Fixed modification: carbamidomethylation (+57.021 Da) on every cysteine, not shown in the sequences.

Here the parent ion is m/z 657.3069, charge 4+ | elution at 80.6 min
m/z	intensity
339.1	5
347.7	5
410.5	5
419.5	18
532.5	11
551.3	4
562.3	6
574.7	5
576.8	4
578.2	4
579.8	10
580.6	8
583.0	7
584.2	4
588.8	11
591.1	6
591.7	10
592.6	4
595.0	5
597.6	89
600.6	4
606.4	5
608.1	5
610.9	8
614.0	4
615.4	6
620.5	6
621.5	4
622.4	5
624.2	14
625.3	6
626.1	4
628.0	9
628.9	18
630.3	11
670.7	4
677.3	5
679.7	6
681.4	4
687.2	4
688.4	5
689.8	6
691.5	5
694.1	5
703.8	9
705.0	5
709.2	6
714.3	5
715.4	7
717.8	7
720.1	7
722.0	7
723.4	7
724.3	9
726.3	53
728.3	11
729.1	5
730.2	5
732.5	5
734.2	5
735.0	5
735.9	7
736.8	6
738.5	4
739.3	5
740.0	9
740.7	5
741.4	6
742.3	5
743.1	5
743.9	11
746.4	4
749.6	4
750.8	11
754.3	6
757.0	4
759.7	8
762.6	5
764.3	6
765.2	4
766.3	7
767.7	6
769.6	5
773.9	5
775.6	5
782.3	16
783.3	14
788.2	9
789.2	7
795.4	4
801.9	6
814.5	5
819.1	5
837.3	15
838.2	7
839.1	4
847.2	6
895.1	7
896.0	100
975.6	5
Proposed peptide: DPHQQACPEIYEGLYSLQHRGQ 99%
Modifications: only the fixed ones
Theoretical neutral mass: 2625.2030 Da
Explained intensity: 28%
Bond coverage: 6 of 21
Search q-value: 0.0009
Source protein: Amidophosphoribosyltransferase (ade4, P41390)
Species: Schizosaccharomyces pombe
Order taken from the database: D1-Q5, P8-E9, Y11-S16, L17-Q22
Assignments: y(6) (738.5), y(12)^2 (726.3), y(13)^2 (782.3), y(15)^3 (597.6), b(5) (606.4), b(6) (677.3), b(7) (837.3), b(7)^2 (419.5), b(9)^2 (532.5), b(10)^2 (588.8), y(10)^2 or b(10)-H2O^2 (579.8), b(7) isotope (838.2)

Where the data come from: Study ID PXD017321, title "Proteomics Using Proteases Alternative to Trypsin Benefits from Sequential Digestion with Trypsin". Sample origin: Schizosaccharomyces pombe OY26. Sample details: strain: oy26; material: whole cell lysate; extract: in-gel digest with AspN. Proteolytic enzyme: Asp-N. MS instrument: LTQ Orbitrap Elite | fragmentation: CID. MS2 resolution: low (0.5 m/z tolerance).